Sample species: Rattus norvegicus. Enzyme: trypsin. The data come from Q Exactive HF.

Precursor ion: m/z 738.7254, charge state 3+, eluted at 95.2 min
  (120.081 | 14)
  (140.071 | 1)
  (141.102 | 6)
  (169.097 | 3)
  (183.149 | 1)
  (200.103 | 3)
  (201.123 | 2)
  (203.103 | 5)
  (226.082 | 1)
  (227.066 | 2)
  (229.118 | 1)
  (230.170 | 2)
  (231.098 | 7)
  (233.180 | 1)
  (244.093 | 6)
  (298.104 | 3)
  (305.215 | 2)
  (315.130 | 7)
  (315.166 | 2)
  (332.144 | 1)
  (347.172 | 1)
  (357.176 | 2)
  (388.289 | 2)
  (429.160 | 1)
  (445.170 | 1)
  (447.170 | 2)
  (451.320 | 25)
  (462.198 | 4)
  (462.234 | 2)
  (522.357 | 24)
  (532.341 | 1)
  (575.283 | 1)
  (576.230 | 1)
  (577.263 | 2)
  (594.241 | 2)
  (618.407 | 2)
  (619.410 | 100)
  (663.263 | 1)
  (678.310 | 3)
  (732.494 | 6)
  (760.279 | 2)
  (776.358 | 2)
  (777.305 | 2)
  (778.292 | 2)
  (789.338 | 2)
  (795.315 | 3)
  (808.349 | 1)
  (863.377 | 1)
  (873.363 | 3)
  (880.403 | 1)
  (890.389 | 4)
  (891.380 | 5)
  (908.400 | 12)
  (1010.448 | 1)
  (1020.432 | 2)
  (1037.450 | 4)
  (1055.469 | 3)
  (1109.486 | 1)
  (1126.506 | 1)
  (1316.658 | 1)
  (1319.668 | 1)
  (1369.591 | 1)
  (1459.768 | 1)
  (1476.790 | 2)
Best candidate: TETDFSNLFAQDLLPAK(tmtpro)
Chance of being right: 0.99
Molecular formula: C94[13C]7H157N21[15N]2O32; Precursor mass error: +0.1 ppm; Explained intensity: 86%; Stretches of unproven order: T1-E2, S6-N7, Q11-D12
Annotated peaks: 120.081 = imm(F) | 141.102 = int. PA-28 | 169.097 = int. PA | 200.103 = int. AQ | 201.123 = int. DL-28 | 203.103 = a2 | 229.118 = int. DL | 231.098 = b2 | 244.093 = int. QD | 305.215 = cleaved tag | 315.130 = int. AQD | 315.166 = int. SNL | 332.144 = b3 | 347.172 = int. FAQ | 357.176 = int. QDL | 429.160 = b4-18 | 447.170 = b4 | 451.320 = y1 | 462.198 = int. FAQD | 462.234 = int. FSNL | 522.357 = y2 | 576.230 = b5-18 | 594.241 = b5 | 619.410 = y3 | 663.263 = b6-18 | 732.494 = y4 | 777.305 = b7-18 | 778.292 = b7-17 | 795.315 = b7 | 880.403 = a8 | 890.389 = b8-18 | 891.380 = b8-17 | 908.400 = b8 | 1037.450 = b9-18 | 1055.469 = b9 | 1109.486 = b10-17 | 1126.506 = b10 | 1369.591 = b12